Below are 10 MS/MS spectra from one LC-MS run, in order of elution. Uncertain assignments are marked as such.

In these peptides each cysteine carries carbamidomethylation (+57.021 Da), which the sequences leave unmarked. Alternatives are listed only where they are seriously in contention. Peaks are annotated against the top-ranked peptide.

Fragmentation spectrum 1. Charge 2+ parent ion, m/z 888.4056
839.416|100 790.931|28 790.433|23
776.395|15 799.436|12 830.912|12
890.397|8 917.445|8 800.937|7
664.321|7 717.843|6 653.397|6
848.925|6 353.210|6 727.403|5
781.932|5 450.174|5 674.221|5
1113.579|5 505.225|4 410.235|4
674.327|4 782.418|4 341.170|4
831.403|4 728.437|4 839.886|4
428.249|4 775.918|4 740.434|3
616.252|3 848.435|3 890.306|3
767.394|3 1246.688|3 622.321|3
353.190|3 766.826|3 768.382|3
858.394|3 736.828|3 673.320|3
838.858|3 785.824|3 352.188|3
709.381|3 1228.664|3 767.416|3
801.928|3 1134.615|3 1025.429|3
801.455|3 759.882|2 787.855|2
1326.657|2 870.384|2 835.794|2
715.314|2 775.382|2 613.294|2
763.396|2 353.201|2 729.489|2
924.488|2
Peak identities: 428.249 y4, 653.397 y6 +PK, 917.445 y8 +PS(+79.97), 1326.657 y12, 776.395 y14²⁺ +PK, 450.174 b4, 766.826 b14²⁺, 410.235 y4-H2O, 1228.664 y12-H3PO4, 727.403 y14-H3PO4²⁺, 767.394 y14-H2O²⁺, 616.252 b6-H2O, 674.327 b13-H3PO4²⁺, 717.843 b14-H3PO4²⁺, 839.416 p-H3PO4²⁺, 715.314 internal PQPS(+79.97)PK
Interpretation: GS(+79.97)PKPSPQPS(+79.97)PKPSPK (medium, 65%); else GS(+79.97)PKPS(+79.97)PQPSPKPSPK (very low, 25%)
Positional isomers that this scan does not fully resolve.

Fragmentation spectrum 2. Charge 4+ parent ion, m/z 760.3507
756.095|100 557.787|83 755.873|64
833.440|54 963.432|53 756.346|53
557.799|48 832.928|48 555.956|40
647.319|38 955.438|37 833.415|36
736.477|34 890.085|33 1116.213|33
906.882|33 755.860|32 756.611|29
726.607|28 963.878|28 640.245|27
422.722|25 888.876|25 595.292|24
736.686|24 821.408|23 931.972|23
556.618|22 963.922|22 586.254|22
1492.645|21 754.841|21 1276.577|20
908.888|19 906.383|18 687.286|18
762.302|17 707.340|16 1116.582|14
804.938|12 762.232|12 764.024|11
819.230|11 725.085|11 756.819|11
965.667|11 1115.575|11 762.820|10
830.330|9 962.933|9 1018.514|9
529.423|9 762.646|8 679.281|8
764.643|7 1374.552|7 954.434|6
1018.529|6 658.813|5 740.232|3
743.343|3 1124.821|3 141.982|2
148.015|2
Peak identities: 821.408 y7, 557.787 y10²⁺ +PPV, 832.928 y16²⁺, 931.972 y18²⁺ +PT, 595.292 b5, 762.302 b6 +S(+79.97), 1374.552 b12, 906.383 b17²⁺, 962.933 b18²⁺ +L, 955.438 b27³⁺, 1276.577 b12-H3PO4, 679.281 b12-NH3²⁺, 755.860 p-H2O⁴⁺, 756.095 p-NH3⁴⁺, 756.346 p-NH3⁴⁺ isotope, 906.882 b17²⁺ isotope
Interpretation: NSQKHS(+79.97)PTSEPTPPGDALPPVSSPHTHR (medium, 70%); else NSQKHSPTS(+79.97)EPTPPGDALPPVSSPHTHR (very low, 10%); else other (very low, 20%)
Positional isomers that this scan does not fully resolve.

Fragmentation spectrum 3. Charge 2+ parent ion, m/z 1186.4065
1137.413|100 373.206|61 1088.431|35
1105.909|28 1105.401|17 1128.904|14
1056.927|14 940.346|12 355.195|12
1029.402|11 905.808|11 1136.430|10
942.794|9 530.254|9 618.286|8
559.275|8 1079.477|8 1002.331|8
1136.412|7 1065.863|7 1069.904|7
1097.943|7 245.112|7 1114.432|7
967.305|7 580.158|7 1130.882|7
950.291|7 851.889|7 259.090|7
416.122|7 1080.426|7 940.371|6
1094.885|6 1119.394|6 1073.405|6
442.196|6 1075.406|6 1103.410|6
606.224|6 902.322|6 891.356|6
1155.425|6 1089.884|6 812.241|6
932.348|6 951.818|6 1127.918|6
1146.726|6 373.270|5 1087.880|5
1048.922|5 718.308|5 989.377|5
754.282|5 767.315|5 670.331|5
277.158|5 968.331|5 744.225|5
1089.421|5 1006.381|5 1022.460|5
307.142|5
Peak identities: 373.206 y3 +PEK, 559.275 y5 +AD, 940.346 y15²⁺, 580.158 b5, 967.305 b8 +YSH, 942.794 b15²⁺, 355.195 y3-H2O, 891.356 y15-H3PO4²⁺, 1006.381 y17-H3PO4²⁺, 812.241 b7-H2O, 1137.413 p-H3PO4²⁺
Interpretation: M(+15.99)DDDSYSHHS(+79.97)GLEY(+79.97)ADPEK (low, 40%); else M(+15.99)DDDSYS(+79.97)HHS(+79.97)GLEYADPEK (very low, 25%); else M(+15.99)DDDSY(+79.97)SHHS(+79.97)GLEYADPEK (very low, 5%); else M(+15.99)DDDSYS(+79.97)HHSGLEY(+79.97)ADPEK (very low, 5%); else other (very low, 25%)
Positional isomers that this scan does not fully resolve.

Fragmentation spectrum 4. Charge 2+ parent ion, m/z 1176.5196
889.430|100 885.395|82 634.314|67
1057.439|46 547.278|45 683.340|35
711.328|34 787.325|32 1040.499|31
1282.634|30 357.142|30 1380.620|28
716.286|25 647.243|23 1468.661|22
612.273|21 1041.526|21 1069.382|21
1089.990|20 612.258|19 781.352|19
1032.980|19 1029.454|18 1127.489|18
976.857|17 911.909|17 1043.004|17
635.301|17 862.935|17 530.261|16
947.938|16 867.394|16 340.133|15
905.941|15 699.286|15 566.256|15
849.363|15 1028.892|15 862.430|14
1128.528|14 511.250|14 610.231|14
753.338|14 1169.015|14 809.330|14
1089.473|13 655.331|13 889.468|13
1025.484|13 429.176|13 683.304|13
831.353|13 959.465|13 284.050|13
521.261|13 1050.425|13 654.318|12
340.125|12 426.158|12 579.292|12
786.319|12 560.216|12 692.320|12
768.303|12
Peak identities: 547.278 y5, 634.314 y6 +S, 889.430 y9 +PSA, 1380.620 y13, 1089.473 y22²⁺, 786.319 b9, 885.395 b10 +V, 530.261 y5-NH3, 1282.634 y13-H3PO4, 862.430 y18-H3PO4²⁺, 905.941 y19-H3PO4²⁺, 1040.499 y22-H3PO4²⁺, 426.158 b5-H2O, 610.231 b7-H2O, 768.303 b9-H2O, 867.394 b10-H2O, 862.935 y18-H3PO4²⁺ isotope
Interpretation: SSPGDSPSAVSPNLS(+79.97)PSASPTSSR (fairly high, 90%)
Precursor mass error: -1.4 ppm; Intensity explained: 38%; Backbone bonds with an ion: 7 of 23; Residues whose order the peaks leave open: P3-A9, P12-S15, P16-A18, P20-R24

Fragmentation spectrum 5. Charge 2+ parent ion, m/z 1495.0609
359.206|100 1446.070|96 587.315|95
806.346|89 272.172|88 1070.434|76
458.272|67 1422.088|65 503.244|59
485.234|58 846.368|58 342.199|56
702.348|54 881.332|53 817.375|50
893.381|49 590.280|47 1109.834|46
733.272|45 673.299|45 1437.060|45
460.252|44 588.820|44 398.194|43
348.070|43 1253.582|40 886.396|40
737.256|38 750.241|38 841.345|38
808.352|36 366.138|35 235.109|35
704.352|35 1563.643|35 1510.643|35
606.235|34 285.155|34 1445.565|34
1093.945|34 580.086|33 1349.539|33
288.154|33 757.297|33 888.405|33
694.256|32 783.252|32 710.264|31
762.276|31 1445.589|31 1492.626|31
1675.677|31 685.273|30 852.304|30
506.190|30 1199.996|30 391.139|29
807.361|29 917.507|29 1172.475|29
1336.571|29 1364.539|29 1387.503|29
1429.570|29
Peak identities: 272.172 y2 +PR, 359.206 y3 +S, 458.272 y4 +V, 587.315 y5 +E, 702.348 y6 +D, 817.375 y7 +D, 288.154 b3 +SIS, 503.244 b5 +QS, 590.280 b6 +S, 806.346 b8 +TD, 893.381 b9 +S, 886.396 y8-H3PO4, 1510.643 y14-H3PO4, 485.234 b5-H2O, 1446.070 p-H3PO4²⁺
Interpretation: SISQSSTDSYS(+79.97)SAASYTDSS(+79.97)DDEVSPR (very low, 10%); else SISQSSTDSYS(+79.97)SAASYTDS(+79.97)SDDEVSPR (very low, 10%); else SISQSSTDSYS(+79.97)SAASYT(+79.97)DSSDDEVSPR (very low, 5%); else SISQSSTDSYSS(+79.97)AASYTDSS(+79.97)DDEVSPR (very low, 5%); else other (medium, 70%)
Positional isomers that this scan does not fully resolve.

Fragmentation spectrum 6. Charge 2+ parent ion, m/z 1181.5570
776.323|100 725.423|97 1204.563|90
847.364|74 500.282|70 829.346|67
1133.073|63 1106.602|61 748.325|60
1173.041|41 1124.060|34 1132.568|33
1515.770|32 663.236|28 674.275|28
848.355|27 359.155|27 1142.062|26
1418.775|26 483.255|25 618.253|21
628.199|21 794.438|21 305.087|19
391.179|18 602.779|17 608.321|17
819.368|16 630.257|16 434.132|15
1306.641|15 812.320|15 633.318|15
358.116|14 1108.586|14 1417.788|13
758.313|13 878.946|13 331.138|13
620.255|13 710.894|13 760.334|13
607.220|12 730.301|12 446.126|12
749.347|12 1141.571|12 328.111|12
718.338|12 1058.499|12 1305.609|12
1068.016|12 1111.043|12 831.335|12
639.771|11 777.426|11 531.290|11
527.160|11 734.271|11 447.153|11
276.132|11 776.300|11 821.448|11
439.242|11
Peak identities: 500.282 y4, 725.423 y6 +PK, 1204.563 y10, 602.779 y10²⁺, 1305.609 y11 +T, 1515.770 y13 +PL, 878.946 y16²⁺ +GIA, 359.155 b3 +TQE, 663.236 b6 +SCG, 776.323 b7 +I, 847.364 b8 +A, 483.255 y4-NH3, 794.438 y7-H3PO4, 1106.602 y10-H3PO4, 1417.788 y13-H3PO4, 1058.499 y19-NH3²⁺, 758.313 b7-H2O, 829.346 b8-H2O, 748.325 a7, 1132.568 p-H3PO4²⁺, 1173.041 p-NH3²⁺, 305.087 internal SCG, 434.132 internal ESCG, 1133.073 p-H3PO4²⁺ isotope
Interpretation: TQESCGIAPLTPSQS(+79.97)PKPEVR (high, 98%)
Precursor mass error: -1.7 ppm; Intensity explained: 62%; Backbone bonds with an ion: 9 of 20; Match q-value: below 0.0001; Residues whose order the peaks leave open: T1-E3, S4-C5, P9-L10, P12-S15, P16-K17, P18-R21

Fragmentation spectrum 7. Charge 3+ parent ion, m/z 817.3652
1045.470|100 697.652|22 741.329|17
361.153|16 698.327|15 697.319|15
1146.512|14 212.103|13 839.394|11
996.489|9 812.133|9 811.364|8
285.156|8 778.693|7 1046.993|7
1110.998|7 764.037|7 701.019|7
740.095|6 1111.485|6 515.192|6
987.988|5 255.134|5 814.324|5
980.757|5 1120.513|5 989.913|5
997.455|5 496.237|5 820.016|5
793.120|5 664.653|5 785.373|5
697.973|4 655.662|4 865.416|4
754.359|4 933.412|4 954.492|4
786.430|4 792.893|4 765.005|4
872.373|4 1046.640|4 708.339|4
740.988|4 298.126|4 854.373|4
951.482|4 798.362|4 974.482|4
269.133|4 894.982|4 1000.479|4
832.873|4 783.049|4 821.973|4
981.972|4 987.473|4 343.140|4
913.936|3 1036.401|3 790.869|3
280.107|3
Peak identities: 954.492 y8, 839.394 y14²⁺, 1045.470 y18²⁺, 1110.998 y19²⁺ +M, 1146.512 y20²⁺ +A, 798.362 y21³⁺ +T, 361.153 b4, 872.373 b9, 996.489 y18-H3PO4²⁺, 212.103 b3-H2O, 343.140 b4-H2O, 854.373 b9-H2O, 811.364 p-H2O³⁺
Interpretation: GTAMPGEEVLES(+79.97)SQEALHVTER (low, 50%); else GTAMPGEEVLESS(+79.97)QEALHVTER (very low, 35%); else other (very low, 15%)
Positional isomers that this scan does not fully resolve.

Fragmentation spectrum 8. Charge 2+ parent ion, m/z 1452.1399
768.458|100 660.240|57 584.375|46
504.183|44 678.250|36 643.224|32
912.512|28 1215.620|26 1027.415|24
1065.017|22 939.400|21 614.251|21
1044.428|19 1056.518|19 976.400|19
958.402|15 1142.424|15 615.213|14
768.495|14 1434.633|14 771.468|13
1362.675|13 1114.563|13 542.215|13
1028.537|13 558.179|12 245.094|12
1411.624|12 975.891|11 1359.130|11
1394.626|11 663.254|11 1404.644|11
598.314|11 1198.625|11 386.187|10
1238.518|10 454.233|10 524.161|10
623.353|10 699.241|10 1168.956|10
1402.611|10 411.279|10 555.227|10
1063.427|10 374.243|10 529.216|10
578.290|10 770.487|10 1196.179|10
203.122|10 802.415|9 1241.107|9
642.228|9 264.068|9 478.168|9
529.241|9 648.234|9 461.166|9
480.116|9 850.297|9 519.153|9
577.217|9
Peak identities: 374.243 y4, 584.375 y6 +PL, 768.458 y8 +PS, 912.512 y10 +GS, 1114.563 y12 +SD, 1215.620 y13 +T, 1362.675 y14 +F, 504.183 b4, 678.250 b6 +SS, 1142.424 b10, 614.251 b6-CH4SO, 660.240 b6-H2O, 958.402 b9-NH3, 1044.428 b10-H3PO4
Interpretation: M(+15.99)QNNSSPSIS(+79.97)PNTSFTSDGSPSPLGGIK (low, 50%); else M(+15.99)QNNSSPSISPNTS(+79.97)FTSDGSPSPLGGIK (very low, 15%); else M(+15.99)QNNSSPS(+79.97)ISPNTSFTSDGSPSPLGGIK (very low, 15%); else M(+15.99)QNNSSPSISPNT(+79.97)SFTSDGSPSPLGGIK (very low, 5%); else other (very low, 15%)
Positional isomers that this scan does not fully resolve.

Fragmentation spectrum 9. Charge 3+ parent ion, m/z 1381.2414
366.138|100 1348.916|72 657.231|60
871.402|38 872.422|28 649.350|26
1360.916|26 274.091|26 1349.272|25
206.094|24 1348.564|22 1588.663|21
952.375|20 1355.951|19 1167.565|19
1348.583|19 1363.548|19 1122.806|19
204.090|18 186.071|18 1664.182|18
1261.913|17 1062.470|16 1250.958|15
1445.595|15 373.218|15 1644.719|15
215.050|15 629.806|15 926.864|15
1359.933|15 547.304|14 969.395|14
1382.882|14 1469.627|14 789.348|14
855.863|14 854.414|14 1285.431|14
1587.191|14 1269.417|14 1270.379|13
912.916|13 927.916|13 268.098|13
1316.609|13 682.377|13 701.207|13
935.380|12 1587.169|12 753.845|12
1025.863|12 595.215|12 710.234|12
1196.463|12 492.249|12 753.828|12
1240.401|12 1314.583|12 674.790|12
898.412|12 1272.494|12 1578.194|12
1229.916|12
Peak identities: 1348.583 y11, 674.790 y11²⁺, 753.828 y13²⁺ +SA, 1587.169 y28²⁺, 969.395 b9, 1644.719 y15-CH4SO, 1578.194 y28-H2O²⁺, 871.402 b9-H3PO4, 952.375 b9-NH3, 1348.564 b26-H3PO4²⁺
Interpretation: S(+79.97)QSASVESIPEVLEECTSPADHSDSASVHDM(+15.99)DYVNPR (low, 50%); else other (low, 50%)

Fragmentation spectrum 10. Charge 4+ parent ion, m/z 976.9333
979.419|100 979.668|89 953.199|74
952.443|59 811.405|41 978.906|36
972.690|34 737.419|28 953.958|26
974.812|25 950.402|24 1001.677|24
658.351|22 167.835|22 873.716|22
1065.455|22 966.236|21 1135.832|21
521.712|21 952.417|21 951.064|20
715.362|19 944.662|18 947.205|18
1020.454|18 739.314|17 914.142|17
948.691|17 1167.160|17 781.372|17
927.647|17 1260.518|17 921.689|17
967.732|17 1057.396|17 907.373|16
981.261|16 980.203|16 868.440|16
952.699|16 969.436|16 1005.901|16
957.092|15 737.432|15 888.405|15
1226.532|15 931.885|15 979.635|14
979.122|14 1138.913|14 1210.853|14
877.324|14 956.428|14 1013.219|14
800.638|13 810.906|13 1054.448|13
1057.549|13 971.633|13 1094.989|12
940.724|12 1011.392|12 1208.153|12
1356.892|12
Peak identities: 658.351 y6, 715.362 y7 +G, 1226.532 y35³⁺, 781.372 b15²⁺, 950.402 b27³⁺, 1020.454 b29³⁺ +PL, 1094.989 b22-NH3²⁺, 952.443 p-H3PO4⁴⁺, 972.690 p-NH3⁴⁺, 952.699 p-H3PO4⁴⁺ isotope
Interpretation: NIS(+79.97)AGSLGSLLGHHHGQGAESDPHVT(+79.97)EPLMGGVPETR (very low, 10%); else NIS(+79.97)AGSLGSLLGHHHGQGAES(+79.97)DPHVTEPLMGGVPETR (very low, 10%); else NISAGS(+79.97)LGSLLGHHHGQGAESDPHVT(+79.97)EPLMGGVPETR (very low, 5%); else NISAGS(+79.97)LGSLLGHHHGQGAES(+79.97)DPHVTEPLMGGVPETR (very low, 5%); else other (medium, 70%)
Positional isomers that this scan does not fully resolve.

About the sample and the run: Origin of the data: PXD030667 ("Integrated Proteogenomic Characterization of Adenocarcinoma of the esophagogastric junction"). The specimen is from Homo sapiens. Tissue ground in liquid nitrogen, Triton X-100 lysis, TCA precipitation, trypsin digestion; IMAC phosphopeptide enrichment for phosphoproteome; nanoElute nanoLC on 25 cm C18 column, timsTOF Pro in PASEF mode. The proteins were cleaved with trypsin.